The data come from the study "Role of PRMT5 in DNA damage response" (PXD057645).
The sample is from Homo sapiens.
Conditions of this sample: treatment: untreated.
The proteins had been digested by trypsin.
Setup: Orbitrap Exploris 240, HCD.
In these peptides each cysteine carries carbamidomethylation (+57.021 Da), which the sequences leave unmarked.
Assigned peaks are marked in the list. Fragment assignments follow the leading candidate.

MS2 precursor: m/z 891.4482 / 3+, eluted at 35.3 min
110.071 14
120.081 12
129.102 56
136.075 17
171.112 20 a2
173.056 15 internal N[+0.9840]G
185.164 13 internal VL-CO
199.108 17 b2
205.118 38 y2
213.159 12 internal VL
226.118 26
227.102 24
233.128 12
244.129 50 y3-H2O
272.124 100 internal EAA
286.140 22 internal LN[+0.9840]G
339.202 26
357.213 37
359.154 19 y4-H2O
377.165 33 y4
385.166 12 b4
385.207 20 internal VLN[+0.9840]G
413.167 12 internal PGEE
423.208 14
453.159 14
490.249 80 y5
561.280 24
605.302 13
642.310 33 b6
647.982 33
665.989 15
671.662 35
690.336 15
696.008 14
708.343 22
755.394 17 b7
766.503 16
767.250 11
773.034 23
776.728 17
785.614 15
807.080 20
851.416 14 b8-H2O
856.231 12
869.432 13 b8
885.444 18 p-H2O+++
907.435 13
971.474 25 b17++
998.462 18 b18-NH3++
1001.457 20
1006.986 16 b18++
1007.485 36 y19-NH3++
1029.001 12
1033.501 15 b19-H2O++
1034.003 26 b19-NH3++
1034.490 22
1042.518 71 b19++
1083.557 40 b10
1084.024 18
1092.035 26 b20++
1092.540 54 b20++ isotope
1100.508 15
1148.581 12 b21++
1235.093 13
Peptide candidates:
  TPGEEKINTLKEENTQEAAVLN[+0.9840]GVS (confidence 98%)
Modified residues: deamidation on N22
Chemical formula: C112H186N30O45
Calculated monoisotopic mass: 2671.3188 Da
Precursor mass error: +1.5 ppm
Cleavages seen: 12 of 24
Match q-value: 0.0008
Protein match: RNA-binding protein FXR1 (FXR1, P51114)
Position in protein: 597-621
Organism: Homo sapiens
Observed mass: 2671.323 Da
Residues whose order the peaks leave open: T1-P2, G3-E4, E5-K6, T9-L10, K11-E17, N22-G23, V24-S25